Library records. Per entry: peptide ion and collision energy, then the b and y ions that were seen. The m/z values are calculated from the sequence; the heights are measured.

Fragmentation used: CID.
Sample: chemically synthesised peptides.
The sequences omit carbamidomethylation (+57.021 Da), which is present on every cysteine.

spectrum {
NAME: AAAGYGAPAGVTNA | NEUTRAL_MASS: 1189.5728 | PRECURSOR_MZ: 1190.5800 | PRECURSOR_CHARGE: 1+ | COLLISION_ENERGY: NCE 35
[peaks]
562.262   5 "b7"
629.325   100 "y7"
700.362   14 "y8"
730.352   6 "b9"
757.384   17 "y9"
787.373   5 "b10"
886.442   51 "b11"
920.447   6 "y10"
977.469   20 "y11"
987.489   16 "b12"
1048.506   21 "y12"
1101.532   16 "b13"
1119.543   2 "y13"
}

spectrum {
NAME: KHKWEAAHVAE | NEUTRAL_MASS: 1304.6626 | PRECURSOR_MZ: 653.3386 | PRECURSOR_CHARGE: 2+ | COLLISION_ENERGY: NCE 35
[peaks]
266.161   10 "b2"
318.166   2 "y3"
394.256   3 "b3"
455.225   8 "y4"
494.759   14 "b8++"
520.762   4 "y9++"
526.262   7 "y5"
544.293   100 "b9++"
579.812   65 "b10++"
580.335   45 "b4"
589.291   95 "y10++"
597.299   8 "y6"
709.378   7 "b5"
726.342   6 "y7"
780.415   4 "b6"
851.452   12 "b7"
912.421   22 "y8"
988.511   9 "b8"
1040.516   22 "y9"
1087.580   2 "b9"
1177.575   8 "y10"
}

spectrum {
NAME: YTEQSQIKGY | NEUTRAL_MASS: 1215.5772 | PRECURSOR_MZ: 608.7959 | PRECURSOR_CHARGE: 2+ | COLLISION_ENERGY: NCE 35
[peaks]
182.081   6 "y1"
239.103   39 "y2"
265.118   24 "b2"
348.190   2 "y6++"
367.198   100 "y3"
394.161   7 "b3"
412.219   2 "y7++"
476.740   9 "y8++"
480.282   43 "y4"
489.748   5 "b8++"
518.259   27 "b9++"
522.219   19 "b4"
527.264   9 "y9++"
695.372   56 "y6"
737.310   21 "b6"
823.431   33 "y7"
850.394   70 "b7"
952.473   71 "y8"
978.489   42 "b8"
1035.510   17 "b9"
1053.521   11 "y9"
}

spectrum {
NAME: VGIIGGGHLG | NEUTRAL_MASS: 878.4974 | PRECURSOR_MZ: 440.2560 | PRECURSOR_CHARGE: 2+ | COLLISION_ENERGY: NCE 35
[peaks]
157.097   2 "b2"
189.123   1 "y2"
270.181   32 "b3"
305.669   2 "y7++"
326.182   3 "y3"
362.211   15 "y8++"
383.265   36 "b4"
390.722   1 "y9++"
402.740   11 "b9++"
497.308   100 "b6"
610.331   54 "y7"
691.389   2 "b8"
723.415   4 "y8"
780.436   5 "y9"
}

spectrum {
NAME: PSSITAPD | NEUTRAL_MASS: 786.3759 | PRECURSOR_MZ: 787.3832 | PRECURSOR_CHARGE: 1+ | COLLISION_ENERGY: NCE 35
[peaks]
231.098   2 "y2"
302.135   2 "y3"
385.208   4 "b4"
403.182   2 "y4"
486.256   8 "b5"
557.293   100 "b6"
603.298   2 "y6"
654.346   18 "b7"
690.330   2 "y7"
}

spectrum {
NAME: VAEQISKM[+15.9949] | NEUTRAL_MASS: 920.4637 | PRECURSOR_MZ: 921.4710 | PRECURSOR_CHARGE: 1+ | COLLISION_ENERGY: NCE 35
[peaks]
294.148   9 "y2"
300.155   6 "b3"
381.180   49 "y3"
428.214   31 "b4"
494.264   26 "y4"
541.298   100 "b5"
622.323   17 "y5"
628.330   47 "b6"
751.365   20 "y6"
756.425   71 "b7"
822.403   7 "y7"
}

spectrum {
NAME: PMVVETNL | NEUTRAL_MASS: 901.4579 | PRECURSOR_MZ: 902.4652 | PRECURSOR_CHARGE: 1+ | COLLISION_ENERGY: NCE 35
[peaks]
328.169   31 "b3"
347.193   6 "y3"
427.237   40 "b4"
476.235   6 "y4"
556.280   92 "b5"
575.304   22 "y5"
657.328   91 "b6"
674.372   11 "y6"
771.371   100 "b7"
805.412   2 "y7"
}

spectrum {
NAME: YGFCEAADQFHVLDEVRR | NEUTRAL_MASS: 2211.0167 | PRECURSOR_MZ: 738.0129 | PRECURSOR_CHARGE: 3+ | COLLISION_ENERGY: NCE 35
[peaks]
221.092   2 "b2"
280.169   3 "y4++"
368.160   7 "b3"
394.225   1 "y6++"
443.759   3 "y7++"
512.288   5 "y8++"
528.191   3 "b4"
559.331   5 "y4"
585.823   4 "y9++"
649.852   27 "y10++"
657.234   5 "b5"
674.358   2 "y5"
707.365   29 "y11++"
713.298   1 "b12++"
728.271   3 "b6"
742.884   3 "y12++"
769.840   2 "b13++"
778.402   79 "y13++"
787.442   2 "y6"
799.308   3 "b7"
842.924   85 "y14++"
886.510   1 "y7"
914.335   14 "b8"
922.939   100 "y15++"
996.473   19 "y16++"
1019.460   4 "b17++"
1024.984   27 "y17++"
}

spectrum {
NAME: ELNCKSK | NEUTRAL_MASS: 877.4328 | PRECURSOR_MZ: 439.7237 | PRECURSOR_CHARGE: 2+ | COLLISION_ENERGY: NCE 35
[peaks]
147.113   38 "y1"
234.145   25 "y2"
318.660   12 "y5++"
362.240   62 "y3"
366.671   12 "b6++"
375.202   100 "y6++"
522.270   25 "y4"
636.313   38 "y5"
645.302   25 "b5"
732.334   62 "b6"
749.397   62 "y6"
}

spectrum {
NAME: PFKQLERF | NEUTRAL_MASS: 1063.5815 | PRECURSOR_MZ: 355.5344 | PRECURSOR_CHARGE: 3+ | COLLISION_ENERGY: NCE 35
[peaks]
161.597   6 "y2++"
166.086   6 "y1"
245.128   6 "b2"
282.661   4 "y4++"
307.687   8 "b5++"
322.187   8 "y2"
346.690   10 "y5++"
373.223   6 "b3"
410.737   34 "y6++"
450.259   22 "b7++"
451.230   26 "y3"
484.272   100 "y7++"
501.282   2 "b4"
564.314   18 "y4"
692.373   16 "y5"
}

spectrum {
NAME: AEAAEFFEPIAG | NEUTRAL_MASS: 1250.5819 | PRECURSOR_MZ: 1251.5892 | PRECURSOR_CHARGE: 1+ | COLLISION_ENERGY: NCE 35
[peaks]
472.204   2 "b5"
486.256   2 "y5"
619.272   5 "b6"
633.324   2 "y6"
766.341   21 "b7"
780.393   3 "y7"
895.383   100 "b8"
909.435   3 "y8"
980.472   1 "y9"
992.436   4 "b9"
1051.510   2 "y10"
1105.520   39 "b10"
1176.557   79 "b11"
}